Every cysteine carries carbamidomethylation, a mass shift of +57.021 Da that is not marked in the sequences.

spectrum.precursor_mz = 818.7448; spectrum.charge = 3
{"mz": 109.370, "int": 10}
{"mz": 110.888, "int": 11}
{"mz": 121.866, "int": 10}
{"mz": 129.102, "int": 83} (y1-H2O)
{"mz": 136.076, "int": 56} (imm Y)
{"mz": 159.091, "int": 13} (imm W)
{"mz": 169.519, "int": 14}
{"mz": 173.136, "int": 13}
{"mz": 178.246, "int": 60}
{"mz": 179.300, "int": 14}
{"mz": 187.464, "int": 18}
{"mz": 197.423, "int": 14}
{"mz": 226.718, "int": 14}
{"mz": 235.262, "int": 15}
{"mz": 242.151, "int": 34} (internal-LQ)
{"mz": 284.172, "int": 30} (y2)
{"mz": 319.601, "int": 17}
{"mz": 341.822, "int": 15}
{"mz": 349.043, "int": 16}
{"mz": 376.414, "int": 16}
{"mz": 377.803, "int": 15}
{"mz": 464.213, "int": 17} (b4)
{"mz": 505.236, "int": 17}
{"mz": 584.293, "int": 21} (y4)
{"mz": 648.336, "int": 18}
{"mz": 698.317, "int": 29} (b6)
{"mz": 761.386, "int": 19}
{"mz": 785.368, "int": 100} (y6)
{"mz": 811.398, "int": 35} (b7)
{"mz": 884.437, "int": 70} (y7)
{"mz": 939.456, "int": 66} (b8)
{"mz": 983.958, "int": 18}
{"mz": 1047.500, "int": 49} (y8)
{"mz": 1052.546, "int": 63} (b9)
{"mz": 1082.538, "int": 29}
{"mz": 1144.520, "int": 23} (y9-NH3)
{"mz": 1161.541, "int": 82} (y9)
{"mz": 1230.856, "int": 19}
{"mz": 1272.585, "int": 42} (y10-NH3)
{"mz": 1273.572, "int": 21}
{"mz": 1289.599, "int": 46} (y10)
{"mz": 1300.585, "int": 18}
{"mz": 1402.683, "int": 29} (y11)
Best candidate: YKGDYALQLLQNYVSNNWHK
Reliability: confident, 99%
Calculated monoisotopic mass: 2453.2128 Da; Precursor mass error: -0.1 ppm; Intensity explained: 67%; Measured neutral mass: 2453.213 Da; Order not fixed by the main ion series: Y1-D4, Y5-A6, S15-N16, N17-W18, H19-K20

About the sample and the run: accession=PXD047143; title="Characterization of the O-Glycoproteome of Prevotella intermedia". Derived from Prevotella intermedia ATCC 25611 = DSM 20706. Experimental condition: strain: ATCC 25611. Digestion was done with trypsin. The experiment used Orbitrap Fusion Lumos as its mass spectrometer.